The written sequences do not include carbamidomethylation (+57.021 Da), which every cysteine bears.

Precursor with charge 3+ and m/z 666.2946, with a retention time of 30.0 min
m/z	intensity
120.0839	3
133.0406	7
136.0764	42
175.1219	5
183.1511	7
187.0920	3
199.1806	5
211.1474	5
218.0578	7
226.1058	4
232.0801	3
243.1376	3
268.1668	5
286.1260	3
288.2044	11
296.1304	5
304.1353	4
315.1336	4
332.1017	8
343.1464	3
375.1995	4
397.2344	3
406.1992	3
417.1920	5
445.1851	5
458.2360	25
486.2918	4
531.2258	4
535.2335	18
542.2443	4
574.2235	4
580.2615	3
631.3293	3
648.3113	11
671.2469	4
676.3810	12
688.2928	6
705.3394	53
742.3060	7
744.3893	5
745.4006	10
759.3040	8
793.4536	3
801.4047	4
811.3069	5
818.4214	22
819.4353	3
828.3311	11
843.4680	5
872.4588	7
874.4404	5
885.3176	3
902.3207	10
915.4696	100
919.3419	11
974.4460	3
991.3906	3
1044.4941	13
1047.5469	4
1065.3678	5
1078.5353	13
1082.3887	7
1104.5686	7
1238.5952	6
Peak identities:
mz,ion
175.1219,y1 +R
375.1995,y3 +AE
535.2335,y4 +C
648.3113,y5 +I
705.3394,y6 +G
818.4214,y7 +L
915.4696,y8 +P
458.2360,y8²⁺
1078.5353,y9 +Y
218.0578,b2 +GC
332.1017,b3 +N
445.1851,b4 +I
574.2235,b5 +E
759.3040,b7 +NA
919.3419,b8 +C
1082.3887,b9 +Y
801.4047,y7-NH3
671.2469,b6-NH3
902.3207,b8-NH3
1065.3678,b9-NH3
417.1920,a4
268.1668,PLG internal
136.0764,Imm-Y
Proposed sequence: GCNIENACYPLGICAER 0.99
Formula: C81H129N25O28S3 | Error: +0.9 ppm | Share of listed intensity explained: 64% | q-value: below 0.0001 | From protein: Cytidine deaminase (CDA, P32320) | Organism: Homo sapiens | Precursor neutral mass: 1995.862 Da

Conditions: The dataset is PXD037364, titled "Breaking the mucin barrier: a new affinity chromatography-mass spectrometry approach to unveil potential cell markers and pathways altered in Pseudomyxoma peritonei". The study covers Homo sapiens and Trypanosoma cruzi cruzi. Peptides were generated by digestion with trypsin. Instrument used: TripleTOF 6600.